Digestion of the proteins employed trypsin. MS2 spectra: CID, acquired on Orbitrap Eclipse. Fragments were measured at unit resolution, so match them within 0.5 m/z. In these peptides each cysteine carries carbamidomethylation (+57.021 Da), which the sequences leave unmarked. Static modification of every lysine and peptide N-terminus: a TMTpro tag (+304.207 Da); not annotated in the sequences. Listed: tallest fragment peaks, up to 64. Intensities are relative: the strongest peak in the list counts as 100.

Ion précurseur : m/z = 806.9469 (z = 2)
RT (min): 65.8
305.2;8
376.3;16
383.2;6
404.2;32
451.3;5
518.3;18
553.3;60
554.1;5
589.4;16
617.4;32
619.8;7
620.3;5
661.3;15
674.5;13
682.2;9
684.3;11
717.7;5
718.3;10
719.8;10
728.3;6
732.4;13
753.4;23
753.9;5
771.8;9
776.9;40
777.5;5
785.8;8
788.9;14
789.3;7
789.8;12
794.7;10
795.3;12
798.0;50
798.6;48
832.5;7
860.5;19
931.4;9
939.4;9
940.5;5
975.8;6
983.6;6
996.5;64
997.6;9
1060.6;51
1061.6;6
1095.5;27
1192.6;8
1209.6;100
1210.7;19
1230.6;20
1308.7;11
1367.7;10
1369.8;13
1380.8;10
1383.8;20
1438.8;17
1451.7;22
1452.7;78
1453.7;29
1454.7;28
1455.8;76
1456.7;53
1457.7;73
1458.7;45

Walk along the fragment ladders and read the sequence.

Precursor (2+) at m/z 806.9469: neutral mass 1611.879 Da.

y series, C-terminal end first, starting from the mass of water plus a proton (19.018):
y ion 383.2: +364.2 = a gap (residues unknown)
y ion 553.3: +170.1 = possibly A + V, or G + L/I (order not shown)
y ion 682.2: +128.9 = E
y ion 753.4: +71.2 = A
y ion 939.4: +186.0 = W
y ion 996.5: +57.1 = G
y ion 1095.5: +99.0 = V
y ion 1209.6: +114.1 = N
Final y -> MH+: 403.3 = V with the terminal +304.21

b series, N-terminal residue first, counted from a proton (1.007):
b1 404.2: +403.2 = V with the terminal +304.21
b2 518.3: +114.1 = N
b3 617.4: +99.1 = V
b4 674.5: +57.1 = G
b5 860.5: +186.0 = W
b6 931.4: +70.9 = A
b7 1060.6: +129.2 = E
b9 1230.6: +170.0 = possibly A + V, or G + L/I (order not shown)
b10 1367.7: +137.1 = H
b11 1438.8: +71.1 = A
From the final b ion to the whole peptide (MH+ minus water): 156.1 = R

Together the steps give VNVGWAE[170.0 Da]HAR, with each open stretch written as its mass.

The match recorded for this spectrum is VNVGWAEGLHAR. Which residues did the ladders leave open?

170.0: GL, 170.106 by calculation
Its calculated mass is 1611.881 Da, and the precursor gives 1611.879.

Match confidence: very strong
Peak annotations: {"a1": 376.3, "y3": 383.2, "b1": 404.2, "b2": 518.3, "y5": 553.3, "a3": 589.4, "b3": 617.4, "b4": 674.5, "y6": 682.2, "b10 2+": 684.3, "y7": 753.4, "precursor-H2O 2+": 798.0, "a5": 832.5, "b5": 860.5, "b6": 931.4, "y8": 939.4, "y8 isotope": 940.5, "y9": 996.5, "y9 isotope": 997.6, "b7": 1060.6, "b7 isotope": 1061.6, "y10": 1095.5, "y11-NH3": 1192.6, "y11": 1209.6, "y11 isotope": 1210.7, "b9": 1230.6, "b10": 1367.7, "b11": 1438.8}